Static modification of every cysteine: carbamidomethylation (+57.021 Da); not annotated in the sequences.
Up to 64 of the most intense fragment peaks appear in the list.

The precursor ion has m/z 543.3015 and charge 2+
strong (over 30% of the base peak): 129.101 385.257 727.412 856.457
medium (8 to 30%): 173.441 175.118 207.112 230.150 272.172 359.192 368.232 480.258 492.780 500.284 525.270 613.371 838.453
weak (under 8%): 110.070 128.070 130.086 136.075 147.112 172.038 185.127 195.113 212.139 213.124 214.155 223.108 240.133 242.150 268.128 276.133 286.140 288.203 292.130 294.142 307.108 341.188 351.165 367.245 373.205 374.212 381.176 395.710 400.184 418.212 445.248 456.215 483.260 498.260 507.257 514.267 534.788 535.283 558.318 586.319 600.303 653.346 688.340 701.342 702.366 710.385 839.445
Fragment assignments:
175.118  y1
288.203  y2
385.257  y3
500.284  y4
613.371  y5
727.412  y6
856.457  y7
492.780  y8²⁺
230.150  b2
359.192  b3
586.319  b5
701.342  b6
367.245  y3-H2O
368.232  y3-NH3
483.260  y4-NH3
710.385  y6-NH3
838.453  y7-H2O
212.139  b2-H2O
213.124  b2-NH3
341.188  b3-H2O
456.215  b4-NH3
534.788  p-NH3²⁺
Candidate: TKENIDPIR
Match confidence: confident, 99%
Mods: none | Precursor mass error: +0.7 ppm | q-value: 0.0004 | Protein: Coenzyme A biosynthesis bifunctional protein CoaBC (coaBC, D5RBN0) | Residues: 202-210 | Organism: Fusobacterium nucleatum | Stretches of unproven order: none

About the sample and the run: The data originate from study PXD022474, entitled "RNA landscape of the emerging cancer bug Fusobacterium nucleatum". Species sampled: Fusobacterium nucleatum subsp. nucleatum ATCC 23726. Recorded for this sample: strain: ATCC 23726. Protease used: trypsin. The mass spectrometer used was Orbitrap Fusion, with HCD as the fragmentation method.